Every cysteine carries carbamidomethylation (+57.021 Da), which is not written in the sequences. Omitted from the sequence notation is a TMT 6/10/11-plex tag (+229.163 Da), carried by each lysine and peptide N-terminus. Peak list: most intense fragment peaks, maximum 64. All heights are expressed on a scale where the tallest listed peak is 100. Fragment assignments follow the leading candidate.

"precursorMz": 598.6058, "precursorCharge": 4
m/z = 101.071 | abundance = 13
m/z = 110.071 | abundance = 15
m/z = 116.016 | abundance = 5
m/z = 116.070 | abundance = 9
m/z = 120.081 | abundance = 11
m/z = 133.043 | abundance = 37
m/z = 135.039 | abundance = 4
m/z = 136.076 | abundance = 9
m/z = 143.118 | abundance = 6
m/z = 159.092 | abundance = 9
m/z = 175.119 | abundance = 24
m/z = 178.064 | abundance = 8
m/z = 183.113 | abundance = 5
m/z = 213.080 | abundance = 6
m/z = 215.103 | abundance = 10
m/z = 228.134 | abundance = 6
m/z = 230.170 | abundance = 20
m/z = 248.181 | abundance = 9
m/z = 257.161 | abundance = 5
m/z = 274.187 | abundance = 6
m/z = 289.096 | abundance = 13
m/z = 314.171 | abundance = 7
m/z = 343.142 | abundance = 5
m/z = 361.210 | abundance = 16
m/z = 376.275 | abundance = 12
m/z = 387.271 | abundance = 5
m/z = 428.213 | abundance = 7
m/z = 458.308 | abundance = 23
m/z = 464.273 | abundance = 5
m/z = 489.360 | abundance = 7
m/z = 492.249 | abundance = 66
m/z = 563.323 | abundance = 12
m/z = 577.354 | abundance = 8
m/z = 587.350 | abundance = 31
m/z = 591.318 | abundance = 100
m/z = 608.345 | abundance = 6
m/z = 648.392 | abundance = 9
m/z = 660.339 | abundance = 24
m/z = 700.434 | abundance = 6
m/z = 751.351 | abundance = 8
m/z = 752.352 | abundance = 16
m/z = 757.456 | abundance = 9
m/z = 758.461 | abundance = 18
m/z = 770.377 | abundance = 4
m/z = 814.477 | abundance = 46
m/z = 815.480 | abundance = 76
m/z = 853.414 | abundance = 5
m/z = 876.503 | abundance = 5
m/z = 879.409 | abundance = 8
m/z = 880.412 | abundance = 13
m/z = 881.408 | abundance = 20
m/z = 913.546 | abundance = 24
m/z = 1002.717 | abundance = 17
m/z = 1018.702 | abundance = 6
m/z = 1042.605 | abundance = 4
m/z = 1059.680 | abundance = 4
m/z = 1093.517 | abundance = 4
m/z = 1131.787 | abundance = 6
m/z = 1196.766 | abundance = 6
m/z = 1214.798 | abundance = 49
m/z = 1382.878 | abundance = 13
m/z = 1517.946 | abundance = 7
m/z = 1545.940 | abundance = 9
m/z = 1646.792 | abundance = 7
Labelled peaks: 120.081 [immonium F] | 159.092 [immonium W] | 175.119 [y1] | 230.170 [cleaved tag] | 464.273 [b2] | 577.354 [b3] | 648.392 [b4] | 758.461 [y8^2] | 876.503 [b6] | 1002.717 [y4] | 1214.798 [y6]
Best hit: SFLALDWDPDLKKR (0.99)
Mods: only the fixed ones
Chemical formula: C103[13C]12H182N23[15N]3O28
Source protein: Ubiquitin carboxyl-terminal hydrolase 15 (USP15, Q9Y4E8)
Position in protein: 747-760
Measured neutral mass: 2390.394 Da

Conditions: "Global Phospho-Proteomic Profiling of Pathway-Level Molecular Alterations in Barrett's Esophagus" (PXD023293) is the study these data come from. The biological material was derived from Homo sapiens. The enzyme used for digestion was trypsin. These spectra were measured on Q Exactive HF-X. The software merged each recognised isotope cluster into one peak at charge 1.